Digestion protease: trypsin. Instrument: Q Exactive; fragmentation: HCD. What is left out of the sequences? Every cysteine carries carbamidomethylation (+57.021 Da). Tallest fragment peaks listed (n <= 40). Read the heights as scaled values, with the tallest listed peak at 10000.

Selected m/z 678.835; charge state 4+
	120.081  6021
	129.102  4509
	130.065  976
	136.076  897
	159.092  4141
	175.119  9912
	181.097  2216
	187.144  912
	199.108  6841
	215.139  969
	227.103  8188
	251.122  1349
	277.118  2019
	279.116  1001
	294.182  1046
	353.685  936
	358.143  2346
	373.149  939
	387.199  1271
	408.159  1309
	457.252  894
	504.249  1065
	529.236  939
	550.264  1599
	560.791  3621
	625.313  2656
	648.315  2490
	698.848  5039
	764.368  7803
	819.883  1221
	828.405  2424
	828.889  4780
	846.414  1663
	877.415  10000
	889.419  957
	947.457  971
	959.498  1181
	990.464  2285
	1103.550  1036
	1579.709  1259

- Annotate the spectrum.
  {"y(14)(2+)": 877.415, "y(1)": 175.119, "int PE": 227.103, "y(12)(2+)": 764.368, "int PT": 199.108, "immonium F": 120.081, "y(11)(2+)": 698.848, "y(13)(2+)": 828.889, "immonium W": 159.092, "y(9)(2+)": 560.791, "y(10)(2+)": 625.313, "b(5)": 648.315, "b(7)-18": 828.405, "int PEM": 358.143, "y(8)-17": 990.464, "int PT-18": 181.097, "int FE": 277.118, "b(7)": 846.414, "y(4)": 550.264, "int MF-28": 251.122, "int EMF": 408.159, "y(3)": 387.199, "y(13)-18(2+)": 819.883, "b(8)": 959.498, "y(8)(2+)": 504.249, "y(9)-17": 1103.550, "int MF": 279.116, "int TL": 215.139, "y(7)-17": 889.419, "int GEW": 373.149, "y(5)(2+)": 353.685, "int TL-28": 187.144, "immonium Y": 136.076}

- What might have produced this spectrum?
  FKGEWPTLPEMFEITAERYPDR
Match probability: 0.98

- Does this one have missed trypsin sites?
  2; cleavage was missed after K2 and R18.

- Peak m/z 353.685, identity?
  At m/z 353.685 the ion is y(5)(2+), which denotes the last 5 residues (RYPDR), charge 2+.

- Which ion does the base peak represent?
  m/z 877.415 represents y(14)(2+), namely the last 14 residues (PEMFEITAERYPDR), charge 2+.

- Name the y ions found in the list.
  y1, y3, y4, y5, y8, y9, y10, y11, y12, y13 and y14.